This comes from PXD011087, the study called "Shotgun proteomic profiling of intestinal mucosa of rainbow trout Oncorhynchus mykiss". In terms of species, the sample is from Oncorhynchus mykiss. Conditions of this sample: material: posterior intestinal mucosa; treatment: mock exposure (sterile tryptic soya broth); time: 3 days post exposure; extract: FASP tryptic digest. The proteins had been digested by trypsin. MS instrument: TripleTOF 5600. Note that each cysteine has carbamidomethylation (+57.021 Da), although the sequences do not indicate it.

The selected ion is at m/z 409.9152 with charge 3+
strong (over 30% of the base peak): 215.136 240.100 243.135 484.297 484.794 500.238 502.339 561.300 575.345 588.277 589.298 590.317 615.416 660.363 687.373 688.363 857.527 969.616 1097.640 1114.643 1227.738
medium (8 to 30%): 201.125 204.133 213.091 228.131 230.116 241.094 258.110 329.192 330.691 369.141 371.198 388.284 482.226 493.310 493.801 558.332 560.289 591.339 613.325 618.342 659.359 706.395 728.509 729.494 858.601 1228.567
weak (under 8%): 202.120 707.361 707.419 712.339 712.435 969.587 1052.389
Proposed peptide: IEQELLNIKK [firm, 99%]
Elemental formula: C55H98N14O17
Monoisotopic mass: 1226.7234 Da
Bonds covered: 6 of 9
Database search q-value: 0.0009
Neutral mass: 1226.724 Da
Stretches of unproven order: N7-K10
Fragment annotation: {"243.135": "b2", "371.198": "b3", "482.226": "b4-H2O", "484.794": "y8-NH3++", "493.310": "y8++", "500.238": "b4", "502.339": "y4", "613.325": "b5", "728.509": "y6", "1097.640": "y9-NH3", "1114.643": "y9", "1227.738": "prec"}